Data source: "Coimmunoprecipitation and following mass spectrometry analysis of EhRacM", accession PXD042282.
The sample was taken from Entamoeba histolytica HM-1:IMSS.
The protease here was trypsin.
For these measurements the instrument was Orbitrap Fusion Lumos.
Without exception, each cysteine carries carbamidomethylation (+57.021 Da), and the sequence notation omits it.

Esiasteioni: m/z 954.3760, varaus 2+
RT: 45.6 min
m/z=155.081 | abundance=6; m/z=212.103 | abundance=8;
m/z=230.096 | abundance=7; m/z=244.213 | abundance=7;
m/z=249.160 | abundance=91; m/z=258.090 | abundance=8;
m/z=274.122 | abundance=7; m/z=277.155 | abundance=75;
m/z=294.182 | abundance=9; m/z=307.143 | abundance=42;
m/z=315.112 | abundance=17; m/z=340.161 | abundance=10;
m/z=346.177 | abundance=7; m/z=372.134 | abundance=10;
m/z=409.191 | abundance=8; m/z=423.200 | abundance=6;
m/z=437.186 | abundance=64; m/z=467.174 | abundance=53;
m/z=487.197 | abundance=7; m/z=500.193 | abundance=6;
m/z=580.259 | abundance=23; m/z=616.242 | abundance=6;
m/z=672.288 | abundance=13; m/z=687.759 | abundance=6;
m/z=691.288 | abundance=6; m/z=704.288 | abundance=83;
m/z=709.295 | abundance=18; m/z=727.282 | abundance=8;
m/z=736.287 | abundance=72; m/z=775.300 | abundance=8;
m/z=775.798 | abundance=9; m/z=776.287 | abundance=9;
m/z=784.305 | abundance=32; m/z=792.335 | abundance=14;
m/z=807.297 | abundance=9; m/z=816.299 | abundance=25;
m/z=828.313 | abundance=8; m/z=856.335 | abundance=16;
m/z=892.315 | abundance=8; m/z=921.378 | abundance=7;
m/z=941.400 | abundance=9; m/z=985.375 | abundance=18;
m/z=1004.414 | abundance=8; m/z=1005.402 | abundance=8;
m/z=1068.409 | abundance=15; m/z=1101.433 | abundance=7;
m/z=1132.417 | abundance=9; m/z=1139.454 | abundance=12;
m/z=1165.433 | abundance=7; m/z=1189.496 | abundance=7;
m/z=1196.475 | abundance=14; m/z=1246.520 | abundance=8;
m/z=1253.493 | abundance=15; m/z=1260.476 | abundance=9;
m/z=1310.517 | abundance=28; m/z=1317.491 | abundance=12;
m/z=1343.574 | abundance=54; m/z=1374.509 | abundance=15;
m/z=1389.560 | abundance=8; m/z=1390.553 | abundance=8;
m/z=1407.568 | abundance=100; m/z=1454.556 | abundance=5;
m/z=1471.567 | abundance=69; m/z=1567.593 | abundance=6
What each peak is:
307.143  y2+
467.174  y3+
580.259  y4+
709.295  y5+
856.335  y6+
985.375  y7+
1132.417  y8+
1260.476  y10+
1317.491  y11+
1374.509  y12+
687.759  y12++
1471.567  y13+
736.287  y13++
816.299  y14++
277.155  b2+
437.186  b3+
691.288  y5-H2O+
792.335  y6-CH4SO+
921.378  y7-CH4SO+
1068.409  y8-CH4SO+
1139.454  y9-CH4SO+
1196.475  y10-CH4SO+
1253.493  y11-CH4SO+
1310.517  y12-CH4SO+
1407.568  y13-CH4SO+
1454.556  y13-NH3+
704.288  y13-CH4SO++
727.282  y13-H2O++
1567.593  y14-CH4SO+
784.305  y14-CH4SO++
807.297  y14-H2O++
249.160  a2+
409.191  a3+
155.081  PG internal
212.103  PGG internal
230.096  CP-CO internal
258.090  CP internal
274.122  LC internal
315.112  CPG internal
340.161  PGGGA internal
372.134  CPGG internal
487.197  PGGGAM(+15.99) internal
Match: YLCPGGGAM(+15.99)EM(+15.99)ELCCK - 99%
Modified residues: oxidation on M9 and oxidation on M11; Monoisotopic mass: 1906.7392 Da; Precursor error: -0.9 ppm; Explained intensity: 83%; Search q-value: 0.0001; Observed mass: 1906.737 Da